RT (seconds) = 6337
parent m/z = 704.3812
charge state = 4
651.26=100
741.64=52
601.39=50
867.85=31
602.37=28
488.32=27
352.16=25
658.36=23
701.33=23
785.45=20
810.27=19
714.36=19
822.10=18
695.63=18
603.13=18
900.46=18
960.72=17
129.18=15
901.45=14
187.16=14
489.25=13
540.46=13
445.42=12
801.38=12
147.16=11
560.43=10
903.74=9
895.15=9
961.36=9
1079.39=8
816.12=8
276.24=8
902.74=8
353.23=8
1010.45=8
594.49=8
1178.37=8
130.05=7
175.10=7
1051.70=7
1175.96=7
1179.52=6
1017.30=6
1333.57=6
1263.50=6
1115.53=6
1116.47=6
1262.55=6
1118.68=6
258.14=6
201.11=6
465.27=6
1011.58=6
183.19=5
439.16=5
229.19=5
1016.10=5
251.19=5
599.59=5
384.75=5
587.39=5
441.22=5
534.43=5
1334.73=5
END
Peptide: TLHLDDSIDSVHPIQDKDAILSILR - 99%
Mods: none
Formula: C123H204N34O41
Calculated monoisotopic mass: 2813.4923 Da
Mass error: +1.2 ppm
Intensity explained: 52%
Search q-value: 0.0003
Taxon: Danio rerio
Order taken from the database: T1-L2, D5-S7, S10-V11, P13-K17
Peak assignments:
741.64 → y13++
601.39 → y5+
867.85 → y23+++
488.32 → y4+
352.16 → b3+
658.36 → b12-H2O++
701.33 → b19+++ or y19-H2O+++
785.45 → y7+
810.27 → y14++
714.36 → y6+
822.10 → y22+++
900.46 → y8+
960.72 → y17++
187.16 → a2+
540.46 → y14+++ or b10-H2O++
445.42 → b12+++
801.38 → y14-NH3++ or y14-H2O++
1079.39 → b10-H2O+
353.23 → b3+ M+1
1010.45 → b9+
175.10 → y1+
1017.30 → y18++
1333.57 → b12+
201.11 → y3++
465.27 → b4+
1334.73 → b12+ M+1

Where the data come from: The sample was prepared from Danio rerio. Conditions of this sample: material: extracellular vesicles. Cleaved with trypsin. Note that the data were acquired on LTQ Orbitrap with HCD fragmentation. The fragment scans are low resolution (about ±0.5 m/z).